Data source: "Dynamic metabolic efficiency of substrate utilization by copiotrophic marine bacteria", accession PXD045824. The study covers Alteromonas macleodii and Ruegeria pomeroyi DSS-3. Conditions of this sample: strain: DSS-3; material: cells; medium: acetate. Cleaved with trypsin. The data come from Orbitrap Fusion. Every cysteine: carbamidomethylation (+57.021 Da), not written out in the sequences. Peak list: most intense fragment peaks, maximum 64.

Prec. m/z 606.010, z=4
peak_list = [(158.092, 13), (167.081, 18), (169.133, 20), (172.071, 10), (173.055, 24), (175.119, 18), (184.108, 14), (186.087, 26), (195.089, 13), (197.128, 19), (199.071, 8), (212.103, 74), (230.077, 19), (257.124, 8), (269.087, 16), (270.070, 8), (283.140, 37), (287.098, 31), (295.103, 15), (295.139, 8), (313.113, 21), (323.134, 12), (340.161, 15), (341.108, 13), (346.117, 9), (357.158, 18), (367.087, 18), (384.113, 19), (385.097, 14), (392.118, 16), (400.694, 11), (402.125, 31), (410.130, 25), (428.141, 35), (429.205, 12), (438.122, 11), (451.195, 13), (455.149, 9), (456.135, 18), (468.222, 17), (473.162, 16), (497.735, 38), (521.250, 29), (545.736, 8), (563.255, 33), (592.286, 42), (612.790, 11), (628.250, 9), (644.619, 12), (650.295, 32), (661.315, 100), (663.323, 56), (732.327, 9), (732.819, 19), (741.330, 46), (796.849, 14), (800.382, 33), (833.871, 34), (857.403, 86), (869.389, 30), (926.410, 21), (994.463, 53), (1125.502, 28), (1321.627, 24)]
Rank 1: DGNDAPNAGQCPVMHGHAAGTGMR (firm, 99%)
PTMs: only the fixed ones
Molecular formula: C95H149N35O34S3
Calculated mass: 2420.0168 Da
Backbone bonds with an ion: 18 of 23
Observed mass: 2420.011 Da
Stretches of unproven order: D1-G2, G9-Q10, G20-M23
Ions assigned: 158.092 y1-NH3; 169.133 int(PV-CO); 172.071 int(GN); 173.055 b2; 175.119 y1; 184.108 int(PN-CO); 186.087 int(NA); 195.089 int(HG); 197.128 int(PV); 212.103 int(PN); 230.077 int(ND); 257.124 int(AGQ); 269.087 b3-H2O; 270.070 b3-NH3; 283.140 int(APN); 287.098 b3; 340.161 int(PNAG); 346.117 int(GQC); 357.158 int(CPV); 384.113 b4-H2O; 385.097 b4-NH3; 400.694 y8++; 402.125 b4; 429.205 y9++; 455.149 b5-H2O; 456.135 b5-NH3; 468.222 int(PNAGQ); 473.162 b5; 497.735 y10++; 521.250 y5; 563.255 y11++; 592.286 y6; 612.790 y12++; 628.250 int(PNAGQC); 650.295 y19+++; 661.315 y13++; 663.323 y7; 732.327 y14-H2O++; 732.819 y14-NH3++; 741.330 y14++; 796.849 y15-NH3++; 800.382 y8; 833.871 y16++; 857.403 y9; 869.389 y17++; 926.410 y18++; 994.463 y10; 1125.502 y11; 1321.627 y13